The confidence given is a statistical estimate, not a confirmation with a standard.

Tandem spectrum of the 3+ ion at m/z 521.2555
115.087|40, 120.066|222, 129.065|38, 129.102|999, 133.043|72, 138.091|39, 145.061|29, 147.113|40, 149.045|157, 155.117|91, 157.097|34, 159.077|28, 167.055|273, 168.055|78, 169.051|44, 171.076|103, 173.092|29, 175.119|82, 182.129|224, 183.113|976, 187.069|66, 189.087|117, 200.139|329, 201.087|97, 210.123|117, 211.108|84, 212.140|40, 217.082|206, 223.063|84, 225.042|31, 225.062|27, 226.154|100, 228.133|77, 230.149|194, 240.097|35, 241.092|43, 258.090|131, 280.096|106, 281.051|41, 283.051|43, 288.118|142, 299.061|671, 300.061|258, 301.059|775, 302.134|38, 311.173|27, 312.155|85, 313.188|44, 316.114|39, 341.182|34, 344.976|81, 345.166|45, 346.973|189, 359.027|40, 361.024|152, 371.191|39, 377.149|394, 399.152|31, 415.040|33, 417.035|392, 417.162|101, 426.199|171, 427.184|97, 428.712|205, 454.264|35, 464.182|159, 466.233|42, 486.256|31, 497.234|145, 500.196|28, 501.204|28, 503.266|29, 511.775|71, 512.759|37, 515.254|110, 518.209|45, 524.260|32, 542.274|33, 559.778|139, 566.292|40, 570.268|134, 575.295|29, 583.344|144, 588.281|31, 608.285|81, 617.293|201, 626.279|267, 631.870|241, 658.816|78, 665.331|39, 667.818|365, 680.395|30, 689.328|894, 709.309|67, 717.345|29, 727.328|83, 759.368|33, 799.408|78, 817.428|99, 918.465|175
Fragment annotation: 120.07 -> y1, 280.10 -> y2, 377.15 -> y3, 464.18 -> y4, 689.33 -> y6, 345.17 -> y6^2+, 817.43 -> y7, 918.47 -> y8, 524.26 -> y9^2+, 559.78 -> y10^2+, 617.29 -> y11^2+, 667.82 -> y12^2+, 717.35 -> y13^2+, 228.13 -> b2, 515.25 -> b5, 799.41 -> y7-18, 608.29 -> y11-18^2+, 658.82 -> y12-18^2+, 210.12 -> b2-18, 211.11 -> b2-17, 311.17 -> b3-18, 312.16 -> b3-17, 426.20 -> b4-18, 427.18 -> b4-17, 497.23 -> b5-18, 626.28 -> b6-18, 727.33 -> b7-18, 428.71 -> b8-17^2+, 200.14 -> a2, 288.12 -> internal TDA, 302.13 -> internal AET, 313.19 -> internal PKS, 316.11 -> internal DAE, 417.16 -> internal TDAE, 570.27 -> internal PKSPC(+57.02), 133.04 -> Imm-C(cam)
Ranked matches:
1. QVTDAETKPKSPC(+57.02)T (confidence 0.99)
Share of listed intensity explained: 40%
From protein: Mitotic checkpoint protein BUB3 (BUB3, O43684)
Residues: 315-328
Taxon: Homo sapiens
Neutral mass: 1560.745 Da

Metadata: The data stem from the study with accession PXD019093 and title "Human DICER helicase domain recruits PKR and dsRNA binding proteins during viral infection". Sampled organism(s): Homo sapiens. Conditions of this sample: material: cell lysate; extract: anti-MYC control immunoprecipitation. The experiment used Q Exactive as its mass spectrometer.